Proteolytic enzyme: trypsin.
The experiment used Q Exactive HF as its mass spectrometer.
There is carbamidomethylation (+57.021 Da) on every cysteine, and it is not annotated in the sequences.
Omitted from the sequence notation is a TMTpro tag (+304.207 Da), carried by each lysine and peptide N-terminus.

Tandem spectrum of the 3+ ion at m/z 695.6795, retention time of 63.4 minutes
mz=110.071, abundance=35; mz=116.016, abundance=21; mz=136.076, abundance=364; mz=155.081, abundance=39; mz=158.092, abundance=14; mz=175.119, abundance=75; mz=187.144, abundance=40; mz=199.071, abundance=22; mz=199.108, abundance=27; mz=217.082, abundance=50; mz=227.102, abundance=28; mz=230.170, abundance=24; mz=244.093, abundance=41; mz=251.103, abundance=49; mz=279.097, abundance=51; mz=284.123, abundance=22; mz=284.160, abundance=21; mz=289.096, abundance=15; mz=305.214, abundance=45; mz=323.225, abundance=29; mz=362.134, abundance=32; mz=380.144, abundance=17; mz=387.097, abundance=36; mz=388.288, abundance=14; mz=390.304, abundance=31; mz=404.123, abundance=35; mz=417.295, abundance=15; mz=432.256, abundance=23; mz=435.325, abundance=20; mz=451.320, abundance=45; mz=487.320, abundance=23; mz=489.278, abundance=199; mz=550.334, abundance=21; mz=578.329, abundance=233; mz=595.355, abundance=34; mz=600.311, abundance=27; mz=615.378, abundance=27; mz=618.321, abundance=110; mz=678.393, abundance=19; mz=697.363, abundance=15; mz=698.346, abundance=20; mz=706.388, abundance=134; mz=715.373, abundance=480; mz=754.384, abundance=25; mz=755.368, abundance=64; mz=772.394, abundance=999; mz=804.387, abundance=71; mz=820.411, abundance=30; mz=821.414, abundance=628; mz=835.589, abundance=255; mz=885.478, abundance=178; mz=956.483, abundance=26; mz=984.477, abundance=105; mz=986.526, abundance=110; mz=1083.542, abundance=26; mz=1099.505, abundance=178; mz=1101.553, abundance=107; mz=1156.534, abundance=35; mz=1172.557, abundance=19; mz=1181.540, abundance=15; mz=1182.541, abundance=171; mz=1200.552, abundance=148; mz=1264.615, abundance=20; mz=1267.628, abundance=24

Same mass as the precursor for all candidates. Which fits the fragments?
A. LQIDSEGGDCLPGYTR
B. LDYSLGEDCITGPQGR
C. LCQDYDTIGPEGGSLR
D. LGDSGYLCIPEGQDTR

C, sequence LCQDYDTIGPEGGSLR.

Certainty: 99%
Explained peaks:
136.076 imm Y
155.081 internal GP
158.092 y_1-17
175.119 y_1
199.071 internal DT-18
199.108 internal PE-28
217.082 internal DT
227.102 internal PE
244.093 internal QD
251.103 internal DY-28
279.097 internal DY
284.123 internal GPE
289.096 internal CQ
305.214 cleaved tag
362.134 internal YDT-18
380.144 internal YDT
390.304 a_1
404.123 internal CQD
432.256 y_4
489.278 y_5
550.334 a_2
578.329 b_2
600.311 y_6-18
618.321 y_6
678.393 a_3
697.363 y_7-18
698.346 y_7-17
706.388 b_3
715.373 y_7
754.384 y_8-18
755.368 y_8-17
772.394 y_8
804.387 b_4-17
821.414 b_4
885.478 y_9
956.483 a_5
984.477 b_5
986.526 y_10
1083.542 y_11-18
1099.505 b_6
1101.553 y_11
1172.557 a_7
1182.541 b_7-18
1200.552 b_7
1264.615 y_12